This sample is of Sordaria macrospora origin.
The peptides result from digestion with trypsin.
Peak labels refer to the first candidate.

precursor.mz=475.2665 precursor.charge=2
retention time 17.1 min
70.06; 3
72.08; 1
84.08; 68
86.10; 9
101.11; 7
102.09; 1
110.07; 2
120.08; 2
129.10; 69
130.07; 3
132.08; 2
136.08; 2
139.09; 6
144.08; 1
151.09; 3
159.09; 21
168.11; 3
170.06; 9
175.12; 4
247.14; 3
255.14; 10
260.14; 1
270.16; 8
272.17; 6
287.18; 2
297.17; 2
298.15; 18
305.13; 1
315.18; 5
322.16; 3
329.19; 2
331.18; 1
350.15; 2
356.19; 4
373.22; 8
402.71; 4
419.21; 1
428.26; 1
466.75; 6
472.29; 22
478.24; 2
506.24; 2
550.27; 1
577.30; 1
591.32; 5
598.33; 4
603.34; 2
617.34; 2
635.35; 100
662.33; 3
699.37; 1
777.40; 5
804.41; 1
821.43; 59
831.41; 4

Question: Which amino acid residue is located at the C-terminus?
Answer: The residue is arginine (R).

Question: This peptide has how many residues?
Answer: 7 amino acid residues.

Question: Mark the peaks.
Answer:
mz,ion
175.12,y1 +R
272.17,y2 +P
373.22,y3 +T
472.29,y4 +V
635.35,y5 +Y
821.43,y6 +W
315.18,b2 +KW
478.24,b3 +Y
577.30,b4 +V
255.14,y2-NH3
356.19,y3-NH3
617.34,y5-H2O
804.41,y6-NH3
402.71,y6-NH3++
297.17,b2-H2O
298.15,b2-NH3
331.18,b5-NH3++
101.11,a1
287.18,a2
466.75,precursor-NH3++
322.16,int. WY-CO
350.15,int. WY
550.27,int. WYVT
70.06,immonium P
72.08,immonium V
84.08,immonium K-NH3
136.08,immonium Y
159.09,immonium W

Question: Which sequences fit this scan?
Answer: KWYVTPR 99%